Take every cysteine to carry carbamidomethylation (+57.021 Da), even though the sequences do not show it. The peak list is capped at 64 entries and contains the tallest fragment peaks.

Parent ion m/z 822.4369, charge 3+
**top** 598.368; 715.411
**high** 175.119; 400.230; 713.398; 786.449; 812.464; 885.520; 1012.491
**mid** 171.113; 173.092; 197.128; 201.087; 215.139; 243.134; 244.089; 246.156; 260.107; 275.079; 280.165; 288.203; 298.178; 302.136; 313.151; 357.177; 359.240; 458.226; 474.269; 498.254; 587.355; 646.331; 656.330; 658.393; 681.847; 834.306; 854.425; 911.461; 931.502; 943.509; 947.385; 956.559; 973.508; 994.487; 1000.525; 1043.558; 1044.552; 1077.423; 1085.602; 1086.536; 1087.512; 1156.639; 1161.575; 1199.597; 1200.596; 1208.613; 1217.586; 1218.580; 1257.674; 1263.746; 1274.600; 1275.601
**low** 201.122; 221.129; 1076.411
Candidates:
- LTQDPTPSATPVTAEAVAGALDLAR | 0.99
Calculated mass: 2464.2809 Da; Bond coverage: 18 of 24; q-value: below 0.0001; Taxon: Frankia alni
Fragment annotation:
175.119 y1
246.156 y2
359.240 y3
474.269 y4
587.355 y5
658.393 y6
715.411 y7
786.449 y8
885.520 y9
956.559 y10
1085.602 y11
1156.639 y12
1257.674 y13
215.139 b2
458.226 b4
656.330 b6
911.461 b9
1012.491 b10
1208.613 b12
197.128 b2-H2O
994.487 b10-H2O
171.113 int. AV
173.092 int. AT
201.087 int. AE
201.122 int. VT
280.165 int. TPV-H2O
298.178 int. TPV
302.136 int. TAE
357.177 int. TPSA
498.254 int. PVTAE

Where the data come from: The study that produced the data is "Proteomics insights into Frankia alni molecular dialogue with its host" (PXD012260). The origin of the sample is Frankia alni ACN14a. Protein digestion was performed with trypsin. The instrument was Q Exactive.